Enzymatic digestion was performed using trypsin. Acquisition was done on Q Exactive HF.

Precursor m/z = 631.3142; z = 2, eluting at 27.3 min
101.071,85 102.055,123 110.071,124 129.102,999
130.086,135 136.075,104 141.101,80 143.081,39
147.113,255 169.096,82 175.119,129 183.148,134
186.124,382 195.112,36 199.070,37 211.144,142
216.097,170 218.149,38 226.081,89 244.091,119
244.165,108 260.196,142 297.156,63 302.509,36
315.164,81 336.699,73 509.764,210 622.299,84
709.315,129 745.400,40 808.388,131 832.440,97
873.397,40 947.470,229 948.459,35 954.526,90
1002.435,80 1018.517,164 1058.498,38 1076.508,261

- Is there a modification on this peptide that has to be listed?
  Nope.

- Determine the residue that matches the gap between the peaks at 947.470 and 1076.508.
  Delta = 129.038; match: glutamate (E) (residue mass 129.043).

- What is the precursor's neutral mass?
  That works out to 1260.614 Da: (m/z − 1.00728) × 2.

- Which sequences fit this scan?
    GKEDSLENEIK (0.90)

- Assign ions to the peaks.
  y1-H2O (129.10), b2 (186.12), y9 (1076.51), y1 (147.11), y8 (947.47), y2 (260.20), y1-NH3 (130.09), Imm-E (102.06), y7 (832.44), b2-NH3 (169.10), b3 (315.16), b9 (1002.44), b3-H2O (297.16), y6 (745.40), b8 (873.40), y9-H2O (1058.50)

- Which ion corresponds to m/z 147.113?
  m/z 147.113 corresponds to y1, i.e. the last residue (K), charge 1+.

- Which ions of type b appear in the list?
  b2, b3, b8 and b9.

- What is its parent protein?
  Calcium/calmodulin-dependent protein kinase type 1 (A0A7M7HEF1), residues 68 to 78; number of other genes with the same peptide: 1.